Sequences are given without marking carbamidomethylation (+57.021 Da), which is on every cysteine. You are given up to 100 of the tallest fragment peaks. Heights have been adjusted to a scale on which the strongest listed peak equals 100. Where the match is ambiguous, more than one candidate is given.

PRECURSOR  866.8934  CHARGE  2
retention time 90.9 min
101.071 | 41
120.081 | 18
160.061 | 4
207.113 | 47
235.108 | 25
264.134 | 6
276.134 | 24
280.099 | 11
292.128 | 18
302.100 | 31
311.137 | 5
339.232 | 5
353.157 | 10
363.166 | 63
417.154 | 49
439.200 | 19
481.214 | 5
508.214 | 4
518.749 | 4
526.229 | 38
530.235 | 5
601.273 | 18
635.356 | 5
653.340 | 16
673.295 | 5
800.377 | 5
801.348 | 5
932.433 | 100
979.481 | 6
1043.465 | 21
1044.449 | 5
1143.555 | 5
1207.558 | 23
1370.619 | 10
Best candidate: SFQYFQPSFAIHM[Oxidation]N (confidence 99%)
Chemical formula: C81H109N19O22S; Error: +0.4 ppm; Share of listed intensity explained: 89%; Backbone bonds with an ion: 9 of 13; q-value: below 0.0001; Observed mass: 1731.772 Da; Order not shown by the fragments: S1-F2, P7-F9, M13-N14
Matched peaks: {"immonium Q": 101.071, "immonium F": 120.081, "a2": 207.113, "b2": 235.108, "internal-QY-CO": 264.134, "internal-FQ": 276.134, "y2": 280.099, "internal-QY": 292.128, "internal-YF": 311.137, "y3-CH4SO": 353.157, "b3": 363.166, "y3": 417.154, "internal-FQY": 439.200, "b4-H2O": 508.214, "b4": 526.229, "y4": 530.235, "y5": 601.273, "internal-PSFAIH": 653.340, "b5": 673.295, "b6": 801.348, "y8": 932.433, "y9-NH3": 1043.465, "y10-CH4SO": 1143.555, "y10": 1207.558, "y11": 1370.619}

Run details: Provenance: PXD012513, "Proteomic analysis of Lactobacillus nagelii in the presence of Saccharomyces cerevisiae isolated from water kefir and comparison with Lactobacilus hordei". Experimental condition: organism: Liquorilactobacillus hordei; strain: TMW 1.1822; material: whole culture cells; treatment: none (single culture); time: 10 hour; medium: water kefir medium. Protein cleavage by trypsin. Spectra from Q Exactive HF, fragmentation method HCD.